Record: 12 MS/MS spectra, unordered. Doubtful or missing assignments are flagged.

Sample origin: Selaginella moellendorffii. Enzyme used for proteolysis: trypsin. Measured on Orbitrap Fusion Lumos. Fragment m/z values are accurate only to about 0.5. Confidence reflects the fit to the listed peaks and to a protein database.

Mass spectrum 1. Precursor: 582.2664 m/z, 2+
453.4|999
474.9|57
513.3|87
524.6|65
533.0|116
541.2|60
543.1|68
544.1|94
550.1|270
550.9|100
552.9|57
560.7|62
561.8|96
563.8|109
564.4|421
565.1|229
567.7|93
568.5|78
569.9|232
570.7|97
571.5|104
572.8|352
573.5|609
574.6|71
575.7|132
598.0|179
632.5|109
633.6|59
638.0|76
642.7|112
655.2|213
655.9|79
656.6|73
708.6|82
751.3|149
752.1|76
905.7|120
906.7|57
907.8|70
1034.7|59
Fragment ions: [(751.3, "y(6)"), (453.4, "y(8)²⁺"), (573.5, "p-H2O²⁺")]
Best hit: EEPGESM(ox)LQK
Estimated confidence: 90%
Mods: oxidation on M7
Bond coverage: 2 of 9

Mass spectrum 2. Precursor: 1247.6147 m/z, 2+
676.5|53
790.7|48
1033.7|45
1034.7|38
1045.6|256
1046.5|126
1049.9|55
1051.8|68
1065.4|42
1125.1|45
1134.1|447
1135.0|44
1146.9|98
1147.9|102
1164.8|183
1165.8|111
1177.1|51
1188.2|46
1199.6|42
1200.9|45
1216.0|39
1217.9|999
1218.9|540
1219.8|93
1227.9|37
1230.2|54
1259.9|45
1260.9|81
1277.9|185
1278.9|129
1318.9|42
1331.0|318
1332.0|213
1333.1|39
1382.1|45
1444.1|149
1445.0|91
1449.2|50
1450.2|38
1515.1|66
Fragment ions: [(676.5, "y(6)"), (790.7, "y(7)"), (1217.9, "y(11)"), (1331.0, "y(12)"), (1444.1, "y(13)"), (1515.1, "y(14)"), (1051.8, "b(9)"), (1164.8, "b(10)"), (1277.9, "b(11)"), (1200.9, "y(11)-NH3"), (1033.7, "b(9)-H2O"), (1146.9, "b(10)-H2O"), (1147.9, "b(10)-NH3"), (1259.9, "b(11)-H2O"), (1260.9, "b(11)-NH3"), (1165.8, "b(10) isotope"), (1218.9, "y(11) isotope"), (1278.9, "b(11) isotope"), (1332.0, "y(12) isotope"), (1445.0, "y(13) isotope")]
Best hit: DIPYEFNTALLPNSENPSGFLR
Estimated confidence: 90%
Mods: none
Bond coverage: 6 of 21

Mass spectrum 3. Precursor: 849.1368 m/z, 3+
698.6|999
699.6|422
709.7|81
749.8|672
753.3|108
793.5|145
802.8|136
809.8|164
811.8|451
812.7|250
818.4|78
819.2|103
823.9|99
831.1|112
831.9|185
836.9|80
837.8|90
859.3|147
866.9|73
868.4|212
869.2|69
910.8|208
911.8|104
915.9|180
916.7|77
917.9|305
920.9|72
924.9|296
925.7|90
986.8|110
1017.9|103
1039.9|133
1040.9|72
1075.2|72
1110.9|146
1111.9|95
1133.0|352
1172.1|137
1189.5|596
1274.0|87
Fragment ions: [(698.6, "y(7)"), (811.8, "y(8)"), (910.8, "y(9)"), (1039.9, "y(10)"), (1110.9, "y(11)"), (1274.0, "y(12)"), (818.4, "b(15)²⁺"), (868.4, "b(16)²⁺"), (924.9, "b(17)²⁺"), (1172.1, "b(22)²⁺"), (709.7, "b(13)-H2O²⁺"), (809.8, "b(15)-H2O²⁺"), (859.3, "b(16)-H2O²⁺"), (915.9, "b(17)-H2O²⁺"), (699.6, "y(7) isotope"), (812.7, "y(8) isotope"), (911.8, "y(9) isotope"), (1040.9, "y(10) isotope"), (1111.9, "y(11) isotope")]
Best hit: EKEMASVLLSALYAEVIPVGQIGK
Estimated confidence: 90%
Mods: none
Bond coverage: 7 of 23

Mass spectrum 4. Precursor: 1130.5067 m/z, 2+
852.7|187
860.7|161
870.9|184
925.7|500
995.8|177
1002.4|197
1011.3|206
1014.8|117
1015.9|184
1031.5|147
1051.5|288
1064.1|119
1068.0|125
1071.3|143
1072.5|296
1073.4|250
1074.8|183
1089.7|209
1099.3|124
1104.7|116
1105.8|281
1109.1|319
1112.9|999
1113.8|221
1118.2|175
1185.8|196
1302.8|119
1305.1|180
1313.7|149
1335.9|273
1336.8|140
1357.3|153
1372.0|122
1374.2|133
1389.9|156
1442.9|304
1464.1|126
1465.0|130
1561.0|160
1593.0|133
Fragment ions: [(925.7, "y(9)"), (1072.5, "y(10)"), (1185.8, "y(11)"), (1313.7, "y(12)"), (1442.9, "y(13)"), (1335.9, "b(11)"), (1464.1, "b(13)"), (1593.0, "b(14)"), (1336.8, "b(11) isotope"), (1465.0, "b(13) isotope")]
Best hit: DEFVEVVEQLM(ox)GAESGDSFR
Estimated confidence: 90%
Mods: oxidation on M11
Bond coverage: 7 of 19

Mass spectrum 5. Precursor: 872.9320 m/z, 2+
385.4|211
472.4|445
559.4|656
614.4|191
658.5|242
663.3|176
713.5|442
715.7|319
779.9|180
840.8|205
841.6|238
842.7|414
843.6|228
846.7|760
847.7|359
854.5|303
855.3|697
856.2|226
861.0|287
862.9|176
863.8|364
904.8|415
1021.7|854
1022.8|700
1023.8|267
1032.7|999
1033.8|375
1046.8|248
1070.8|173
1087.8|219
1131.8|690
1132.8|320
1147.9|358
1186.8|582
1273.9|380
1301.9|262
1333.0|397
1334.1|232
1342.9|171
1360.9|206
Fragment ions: [(385.4, "y(3)"), (472.4, "y(4)"), (559.4, "y(5)"), (658.5, "y(6)"), (904.8, "y(8)"), (1032.7, "y(9)"), (1131.8, "y(10)"), (1301.9, "y(12)"), (715.7, "y(13)²⁺"), (614.4, "b(6)"), (713.5, "b(7)"), (841.6, "b(8)"), (1087.8, "b(10)"), (1186.8, "b(11)"), (1273.9, "b(12)"), (1360.9, "b(13)"), (1342.9, "b(13)-H2O"), (863.8, "p-H2O²⁺"), (1033.8, "y(9) isotope"), (1132.8, "y(10) isotope")]
Best hit: DAEQGLVQDMVSSPLR
Estimated confidence: 99%
Mods: none
Bond coverage: 9 of 15

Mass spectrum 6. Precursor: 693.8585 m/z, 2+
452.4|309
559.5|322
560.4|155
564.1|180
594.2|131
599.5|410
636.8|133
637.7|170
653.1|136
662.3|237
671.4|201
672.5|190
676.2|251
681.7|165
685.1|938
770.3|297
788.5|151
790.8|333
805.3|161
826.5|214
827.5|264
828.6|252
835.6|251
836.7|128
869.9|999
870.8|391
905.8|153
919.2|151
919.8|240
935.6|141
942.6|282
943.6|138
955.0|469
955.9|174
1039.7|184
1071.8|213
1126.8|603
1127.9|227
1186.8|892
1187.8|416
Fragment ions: [(559.5, "y(5)"), (672.5, "y(6)"), (835.6, "y(7)"), (1039.7, "y(9)"), (1126.8, "y(10)"), (564.1, "y(10)²⁺"), (637.7, "y(11)²⁺"), (685.1, "p-H2O²⁺"), (560.4, "y(5) isotope"), (836.7, "y(7) isotope"), (1127.9, "y(10) isotope")]
Best hit: LFSGM(ox)YLGDIVR
Estimated confidence: 99%
Mods: oxidation on M5
Bond coverage: 6 of 11

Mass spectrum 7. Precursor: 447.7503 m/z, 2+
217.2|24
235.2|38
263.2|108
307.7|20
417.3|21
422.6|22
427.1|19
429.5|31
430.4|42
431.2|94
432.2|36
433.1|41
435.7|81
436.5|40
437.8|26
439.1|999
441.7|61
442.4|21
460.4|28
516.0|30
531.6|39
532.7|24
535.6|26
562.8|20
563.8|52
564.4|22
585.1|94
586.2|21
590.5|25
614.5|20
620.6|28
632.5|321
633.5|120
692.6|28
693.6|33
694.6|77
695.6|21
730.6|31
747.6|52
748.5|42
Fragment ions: [(460.4, "y(4)"), (531.6, "y(5)"), (632.5, "y(6)"), (747.6, "y(7)"), (263.2, "b(2)"), (748.5, "b(7)"), (442.4, "y(4)-H2O"), (614.5, "y(6)-H2O"), (417.3, "b(4)-H2O"), (235.2, "a(2)"), (439.1, "p-H2O²⁺"), (633.5, "y(6) isotope")]
Best hit: FDTATVLK
Estimated confidence: 99%
Mods: none
Bond coverage: 5 of 7

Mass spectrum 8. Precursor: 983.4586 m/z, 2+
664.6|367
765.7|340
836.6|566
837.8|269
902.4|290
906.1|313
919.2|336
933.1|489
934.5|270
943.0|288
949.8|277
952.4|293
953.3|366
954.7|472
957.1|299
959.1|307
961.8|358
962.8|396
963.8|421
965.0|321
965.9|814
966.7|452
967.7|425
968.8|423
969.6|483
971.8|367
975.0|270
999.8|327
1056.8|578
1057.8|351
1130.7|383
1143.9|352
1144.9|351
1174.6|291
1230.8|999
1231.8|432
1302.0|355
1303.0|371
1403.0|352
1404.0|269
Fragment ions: [(664.6, "y(6)"), (765.7, "y(7)"), (836.6, "y(8)"), (999.8, "y(9)"), (1056.8, "y(10)"), (1143.9, "y(11)"), (1230.8, "y(12)"), (1302.0, "y(13)"), (1403.0, "y(14)"), (1130.7, "b(11)"), (1303.0, "b(13)"), (949.8, "b(10)-H2O"), (837.8, "y(8) isotope"), (1057.8, "y(10) isotope"), (1231.8, "y(12) isotope"), (1404.0, "y(14) isotope")]
Best hit: AFDTETASSGYATGFVVDK
Estimated confidence: 99%
Mods: none
Bond coverage: 9 of 18

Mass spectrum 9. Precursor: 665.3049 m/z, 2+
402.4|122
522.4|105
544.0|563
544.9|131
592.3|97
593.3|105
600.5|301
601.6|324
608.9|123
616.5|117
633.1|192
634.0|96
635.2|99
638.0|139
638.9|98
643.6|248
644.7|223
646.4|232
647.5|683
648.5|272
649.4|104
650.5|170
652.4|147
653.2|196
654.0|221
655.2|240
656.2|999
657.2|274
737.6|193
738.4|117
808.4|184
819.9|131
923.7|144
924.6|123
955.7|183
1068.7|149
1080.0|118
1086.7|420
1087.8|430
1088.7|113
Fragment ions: [(808.4, "y(8)"), (955.7, "y(9)"), (1068.7, "y(10)"), (522.4, "b(4)"), (656.2, "p-H2O²⁺")]
Best hit: NM(ox)LFEGGSTETK
Estimated confidence: 70%
Close rivals: IEYGESQM(ox)LDK at M+1 (confidence 5%); something unlisted (confidence 25%)
The fragments do not clearly separate these candidates.

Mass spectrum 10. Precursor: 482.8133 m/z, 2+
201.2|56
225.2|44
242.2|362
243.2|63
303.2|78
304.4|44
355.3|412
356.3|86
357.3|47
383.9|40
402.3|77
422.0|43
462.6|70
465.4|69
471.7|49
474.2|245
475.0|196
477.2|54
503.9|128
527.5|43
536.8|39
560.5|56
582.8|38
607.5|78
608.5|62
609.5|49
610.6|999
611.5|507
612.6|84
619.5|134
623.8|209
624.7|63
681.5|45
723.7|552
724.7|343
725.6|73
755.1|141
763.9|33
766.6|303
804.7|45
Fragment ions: [(610.6, "y(6)"), (723.7, "y(7)"), (242.2, "b(2)"), (355.3, "b(3)"), (225.2, "b(2)-NH3"), (474.2, "p-H2O²⁺"), (356.3, "b(3) isotope"), (611.5, "y(6) isotope")]
Best hit: LQIPGVPLK
Estimated confidence: 90%
Mods: none
Bond coverage: 2 of 8

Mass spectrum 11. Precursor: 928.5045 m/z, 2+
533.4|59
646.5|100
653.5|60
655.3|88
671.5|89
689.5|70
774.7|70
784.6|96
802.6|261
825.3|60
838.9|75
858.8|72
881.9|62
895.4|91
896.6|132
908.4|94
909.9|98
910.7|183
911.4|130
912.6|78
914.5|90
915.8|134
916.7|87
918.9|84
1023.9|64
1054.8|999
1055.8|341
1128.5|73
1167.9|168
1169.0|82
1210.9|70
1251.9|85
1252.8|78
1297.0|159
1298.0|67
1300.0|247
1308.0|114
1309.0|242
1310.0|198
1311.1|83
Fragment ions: [(533.4, "y(4)"), (646.5, "y(5)"), (858.8, "y(7)"), (1054.8, "y(9)"), (1167.9, "y(10)"), (1297.0, "y(11)"), (689.5, "b(6)"), (802.6, "b(7)"), (1210.9, "b(11)"), (671.5, "b(6)-H2O"), (784.6, "b(7)-H2O"), (774.7, "a(7)"), (1055.8, "y(9) isotope"), (1169.0, "y(10) isotope"), (1298.0, "y(11) isotope")]
Best hit: LMSEVEIPVLVLWGDR
Estimated confidence: 90%
Mods: none
Bond coverage: 6 of 15

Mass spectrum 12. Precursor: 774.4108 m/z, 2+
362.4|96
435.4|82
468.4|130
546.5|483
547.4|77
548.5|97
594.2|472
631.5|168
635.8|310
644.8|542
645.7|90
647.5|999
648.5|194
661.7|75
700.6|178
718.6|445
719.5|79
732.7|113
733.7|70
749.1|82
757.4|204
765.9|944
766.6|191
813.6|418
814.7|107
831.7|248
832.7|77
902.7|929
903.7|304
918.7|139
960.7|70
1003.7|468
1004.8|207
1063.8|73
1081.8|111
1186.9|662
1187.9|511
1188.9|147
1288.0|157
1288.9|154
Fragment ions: [(435.4, "y(3)"), (548.5, "y(4)"), (661.7, "y(5)"), (732.7, "y(6)"), (831.7, "y(7)"), (960.7, "y(8)"), (1186.9, "y(10)"), (594.2, "y(10)²⁺"), (1288.0, "y(11)"), (644.8, "y(11)²⁺"), (362.4, "b(3)"), (733.7, "y(6) isotope"), (832.7, "y(7) isotope"), (1187.9, "y(10) isotope"), (1288.9, "y(11) isotope")]
Best hit: FLTPEEVALLMER
Estimated confidence: 99%
Mods: none
Bond coverage: 8 of 12